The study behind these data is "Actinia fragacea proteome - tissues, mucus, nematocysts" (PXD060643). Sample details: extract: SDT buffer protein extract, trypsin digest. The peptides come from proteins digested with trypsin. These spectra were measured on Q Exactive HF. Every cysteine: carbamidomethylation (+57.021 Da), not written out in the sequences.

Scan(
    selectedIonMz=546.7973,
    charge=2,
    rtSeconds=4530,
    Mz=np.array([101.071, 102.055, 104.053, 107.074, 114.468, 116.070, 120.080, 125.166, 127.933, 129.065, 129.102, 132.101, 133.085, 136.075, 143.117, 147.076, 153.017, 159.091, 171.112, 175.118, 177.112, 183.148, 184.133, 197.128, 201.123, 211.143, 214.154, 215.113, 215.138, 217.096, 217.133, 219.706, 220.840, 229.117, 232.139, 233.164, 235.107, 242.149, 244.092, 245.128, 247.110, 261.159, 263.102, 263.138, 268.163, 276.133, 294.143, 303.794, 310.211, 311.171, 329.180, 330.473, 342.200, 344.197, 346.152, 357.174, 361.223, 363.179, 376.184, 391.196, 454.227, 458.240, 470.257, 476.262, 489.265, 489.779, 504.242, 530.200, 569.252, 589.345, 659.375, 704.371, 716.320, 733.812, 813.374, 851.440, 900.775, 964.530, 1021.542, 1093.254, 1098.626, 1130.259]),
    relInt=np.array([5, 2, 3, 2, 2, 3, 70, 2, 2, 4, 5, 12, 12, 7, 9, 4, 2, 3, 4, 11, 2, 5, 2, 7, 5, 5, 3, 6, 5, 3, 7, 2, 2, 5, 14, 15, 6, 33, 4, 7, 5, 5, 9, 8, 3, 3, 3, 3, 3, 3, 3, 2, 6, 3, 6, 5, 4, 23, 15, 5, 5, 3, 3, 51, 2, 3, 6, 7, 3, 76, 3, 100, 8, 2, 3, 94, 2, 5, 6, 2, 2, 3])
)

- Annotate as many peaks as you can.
  y1 +R 175.118; y2 +G 232.139; y3 +M 363.179; y4 +L 476.262; y5 +I 589.345; y6 +D 704.371; y7 +F 851.440; y8 +L 964.530; y9 +G 1021.542; b2 +AG 129.065; b3 +L 242.149; b5 +FD 504.242; y2-NH3 215.113; y3-NH3 346.152; a2 101.071; a3 214.154; int GL-CO 143.117; int GL 171.112; int DI-CO 201.123; int LM-CO 217.133; int DI 229.117; int LF-CO 233.164; int FD-CO 235.107; int LM 245.128; int LF 261.159; int FD 263.102; int DIL 342.200; int LFD 376.184; int LFDI 489.265; imm M 104.053; imm F 120.080

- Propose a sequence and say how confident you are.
  AGLFDILMGR
Confidence: secure, 99%

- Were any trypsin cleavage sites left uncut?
  There are none.

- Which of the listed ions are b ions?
  b2, b3 and b5.

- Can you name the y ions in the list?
  y1, y2, y3, y4, y5, y6, y7, y8 and y9.